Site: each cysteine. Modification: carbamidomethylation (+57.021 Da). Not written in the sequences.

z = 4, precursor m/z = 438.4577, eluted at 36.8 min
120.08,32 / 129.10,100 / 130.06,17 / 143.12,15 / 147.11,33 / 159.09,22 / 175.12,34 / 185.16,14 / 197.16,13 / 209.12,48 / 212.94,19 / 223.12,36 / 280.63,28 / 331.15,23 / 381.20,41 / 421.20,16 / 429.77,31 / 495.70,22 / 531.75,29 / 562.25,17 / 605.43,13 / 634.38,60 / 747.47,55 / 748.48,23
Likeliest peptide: HIGHDEWDVAMERR
Reliability: 90%
Formula: C74H111N25O23S; Precursor mass error: +0.7 ppm; Cleavages seen: 5 of 13; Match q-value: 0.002; From protein: NADH dehydrogenase [ubiquinone] 1 alpha subcomplex subunit 1 (At3g08610, Q9C9Z5); Neutral mass: 1749.802 Da; Residues the ladder does not order: H1-H4, W7-D8, V9-R13
Peak labels:
120.08,32 = n/a / 129.10,100 = n/a / 130.06,17 = n/a / 143.12,15 = n/a / 147.11,33 = n/a / 159.09,22 = immonium W / 175.12,34 = y1+ / 185.16,14 = n/a / 197.16,13 = n/a / 209.12,48 = n/a / 212.94,19 = n/a / 223.12,36 = b4++ / 280.63,28 = b5++ / 331.15,23 = n/a / 381.20,41 = y6++ / 421.20,16 = n/a / 429.77,31 = n/a / 495.70,22 = b8++ / 531.75,29 = y8++ / 562.25,17 = n/a / 605.43,13 = n/a / 634.38,60 = n/a / 747.47,55 = n/a / 748.48,23 = n/a

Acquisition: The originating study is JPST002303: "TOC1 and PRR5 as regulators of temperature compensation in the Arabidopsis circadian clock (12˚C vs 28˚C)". This sample is of Arabidopsis thaliana origin. The digesting enzyme was trypsin. Mass spectrometer Orbitrap Exploris 480, fragmentation HCD.